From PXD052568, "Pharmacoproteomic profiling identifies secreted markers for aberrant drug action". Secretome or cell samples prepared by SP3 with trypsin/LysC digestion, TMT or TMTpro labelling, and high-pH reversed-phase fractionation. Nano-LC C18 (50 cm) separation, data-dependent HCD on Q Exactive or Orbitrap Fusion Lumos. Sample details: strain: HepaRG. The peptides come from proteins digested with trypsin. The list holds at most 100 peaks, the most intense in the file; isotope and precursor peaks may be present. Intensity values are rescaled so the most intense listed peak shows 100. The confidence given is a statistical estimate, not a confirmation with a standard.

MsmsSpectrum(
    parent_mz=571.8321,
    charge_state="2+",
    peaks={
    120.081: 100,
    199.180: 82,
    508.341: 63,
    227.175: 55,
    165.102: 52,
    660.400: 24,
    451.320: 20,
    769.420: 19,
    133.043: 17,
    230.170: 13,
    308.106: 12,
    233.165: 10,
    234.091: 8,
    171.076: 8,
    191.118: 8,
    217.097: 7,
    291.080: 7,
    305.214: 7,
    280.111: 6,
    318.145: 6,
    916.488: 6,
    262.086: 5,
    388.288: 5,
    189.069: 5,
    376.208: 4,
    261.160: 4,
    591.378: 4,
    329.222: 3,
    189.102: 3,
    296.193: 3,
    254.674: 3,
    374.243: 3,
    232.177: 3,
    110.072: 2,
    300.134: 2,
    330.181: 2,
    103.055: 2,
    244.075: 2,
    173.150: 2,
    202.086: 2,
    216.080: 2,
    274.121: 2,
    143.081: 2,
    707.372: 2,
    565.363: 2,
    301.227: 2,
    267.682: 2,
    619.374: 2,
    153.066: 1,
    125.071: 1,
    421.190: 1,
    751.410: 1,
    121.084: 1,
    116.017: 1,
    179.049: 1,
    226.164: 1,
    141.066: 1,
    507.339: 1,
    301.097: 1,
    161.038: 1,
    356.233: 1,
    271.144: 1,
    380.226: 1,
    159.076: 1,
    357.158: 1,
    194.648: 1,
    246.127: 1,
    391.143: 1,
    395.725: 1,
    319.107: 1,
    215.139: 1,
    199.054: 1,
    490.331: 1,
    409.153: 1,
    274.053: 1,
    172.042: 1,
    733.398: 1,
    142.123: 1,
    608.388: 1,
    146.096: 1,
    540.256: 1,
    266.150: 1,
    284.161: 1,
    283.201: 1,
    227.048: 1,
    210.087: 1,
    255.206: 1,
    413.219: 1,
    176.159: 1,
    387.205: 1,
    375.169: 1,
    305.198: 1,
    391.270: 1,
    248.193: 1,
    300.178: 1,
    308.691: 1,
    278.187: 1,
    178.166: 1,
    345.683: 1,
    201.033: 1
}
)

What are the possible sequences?
  LLFC(+57.02)TGK(+304.21): 0.85

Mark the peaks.
ion	m/z
imm. F	120.081
imm. F isotope	121.084
imm. C(cam)	133.043
internal TG-H2O	141.066
internal TG	159.076
a2	199.180
b2	227.175
internal LF-CO	233.165
internal C(+57.02)T-CO	234.091
internal C(+57.02)T-H2O	244.075
internal LF	261.160
internal C(+57.02)T	262.086
internal FC(+57.02)-CO	280.111
internal C(+57.02)TG-H2O	301.097
tag ion	305.214
internal FC(+57.02)	308.106
internal C(+57.02)TG	319.107
b3-H2O	356.233
b3	374.243
y4-H2O 2+	376.208
internal FC(+57.02)T-H2O	391.143
internal FC(+57.02)T	409.153
internal LFC(+57.02)	421.190
y1	451.320
y2-H2O	490.331
y2	508.341
y3-H2O	591.378
y4-H2O	751.410
y4	769.420
y5	916.488

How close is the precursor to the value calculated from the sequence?
Computed m/z 571.8318, giving +0.6 ppm error.

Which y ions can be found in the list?
y1, y2, y4 and y5.

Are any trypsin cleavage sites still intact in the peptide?
Zero missed sites.